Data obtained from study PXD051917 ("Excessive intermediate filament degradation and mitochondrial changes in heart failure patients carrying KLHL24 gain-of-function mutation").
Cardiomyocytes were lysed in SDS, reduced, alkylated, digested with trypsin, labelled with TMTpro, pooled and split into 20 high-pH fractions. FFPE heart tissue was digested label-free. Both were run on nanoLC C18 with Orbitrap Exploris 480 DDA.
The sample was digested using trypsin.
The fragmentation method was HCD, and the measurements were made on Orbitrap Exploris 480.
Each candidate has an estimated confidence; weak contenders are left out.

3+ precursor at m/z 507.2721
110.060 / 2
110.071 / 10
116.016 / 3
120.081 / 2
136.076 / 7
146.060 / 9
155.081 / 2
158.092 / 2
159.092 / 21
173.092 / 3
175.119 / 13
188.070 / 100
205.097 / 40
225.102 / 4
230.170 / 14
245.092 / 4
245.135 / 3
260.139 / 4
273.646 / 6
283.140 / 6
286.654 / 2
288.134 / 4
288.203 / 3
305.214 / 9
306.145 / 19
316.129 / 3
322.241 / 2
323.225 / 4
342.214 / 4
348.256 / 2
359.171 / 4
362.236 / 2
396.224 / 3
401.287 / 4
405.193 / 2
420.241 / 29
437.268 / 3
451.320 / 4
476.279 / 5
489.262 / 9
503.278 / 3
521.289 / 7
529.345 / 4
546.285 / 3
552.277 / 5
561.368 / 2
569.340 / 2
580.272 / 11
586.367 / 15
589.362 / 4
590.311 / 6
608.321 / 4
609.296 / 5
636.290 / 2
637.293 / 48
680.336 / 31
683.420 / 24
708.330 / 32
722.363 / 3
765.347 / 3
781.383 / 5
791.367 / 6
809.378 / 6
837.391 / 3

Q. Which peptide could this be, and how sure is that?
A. [TMTpro]-DTSNDPGQLLR (99%)

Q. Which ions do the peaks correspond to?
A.
y1 175.119
y2 288.203
y3 401.287
y4 529.345
y5 586.367
y6 683.420
y6++ 342.214
b1 420.241
b2 521.289
b3 608.321
b4 722.363
b5 837.391
y1-NH3 158.092
y5-NH3 569.340
b2-H2O 503.278
b3-H2O 590.311
int PGQ 283.140
int PGQL 396.224
cleaved tag 305.214

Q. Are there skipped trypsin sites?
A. There are none.

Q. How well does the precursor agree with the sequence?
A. Calculation gives m/z 507.2727, hence an error of -1.2 ppm.

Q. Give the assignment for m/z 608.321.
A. Identity of m/z 608.321: b3 - the first 3 residues (DTS), charge 1+.

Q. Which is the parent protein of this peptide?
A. Ubiquitin thioesterase otulin (OTULIN, Q96BN8), residues 264 to 274.